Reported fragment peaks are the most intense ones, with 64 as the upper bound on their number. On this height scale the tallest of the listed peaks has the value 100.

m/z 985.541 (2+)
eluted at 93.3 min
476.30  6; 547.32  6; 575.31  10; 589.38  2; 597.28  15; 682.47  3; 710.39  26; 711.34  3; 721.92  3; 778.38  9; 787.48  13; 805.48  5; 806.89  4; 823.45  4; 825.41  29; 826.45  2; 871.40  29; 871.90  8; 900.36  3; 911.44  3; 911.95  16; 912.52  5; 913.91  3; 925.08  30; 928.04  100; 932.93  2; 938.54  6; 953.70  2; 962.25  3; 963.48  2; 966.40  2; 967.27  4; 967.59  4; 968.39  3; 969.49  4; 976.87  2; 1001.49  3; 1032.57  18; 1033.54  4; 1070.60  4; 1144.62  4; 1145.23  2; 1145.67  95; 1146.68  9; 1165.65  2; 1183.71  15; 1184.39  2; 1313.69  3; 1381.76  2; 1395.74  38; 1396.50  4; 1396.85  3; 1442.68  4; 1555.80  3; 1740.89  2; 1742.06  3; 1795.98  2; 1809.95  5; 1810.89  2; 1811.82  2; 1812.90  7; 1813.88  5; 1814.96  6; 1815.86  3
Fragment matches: 825.41 = y8+, 938.54 = y9+ +I, 1165.65 = y11+ +QV, 805.48 = b5+, 1032.57 = b7+ +QV, 1145.67 = b8+ +I, 1313.69 = b10+ +PA, 1442.68 = b11+ +E, 1555.80 = b12+ +L, 1742.06 = b14+ +GE, 710.39 = y7-H2O+, 787.48 = b5-H2O+, 826.45 = y8+ iso1, 1033.54 = b7+ iso1, 1146.68 = b8+ iso1
Sequences that fit:
- [TMTpro]-TGDQVQVIPAELGELP, 0.90
Modifications: a TMTpro tag on the N-terminus | Chemical formula: C81[13C]7H145N19[15N]2O29 | Monoisotopic mass: 1969.0693 Da | Bonds covered: 7 of 15 | Protein match: cAMP-binding proteins-catabolite gene activator and regulatory subunit of cAMP-dependent protein kinase (KY5_5379, A0A291QFU9) | Taxon: Streptomyces formicae | Measured neutral mass: 1969.067 Da | Termini: one end was not made by the enzyme | Order not fixed by the main ion series: T1-V5, Q6-V7, P9-A10, G13-E14, L15-P16

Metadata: Origin (species): Streptomyces formicae. Experimental condition: material: whole-cell biomass; medium: SFM agar; time: 5 days growth. The sample was digested using trypsin. The instrument was Orbitrap Eclipse, and the fragmentation method was CID. MS2 resolution: low (0.5 m/z tolerance).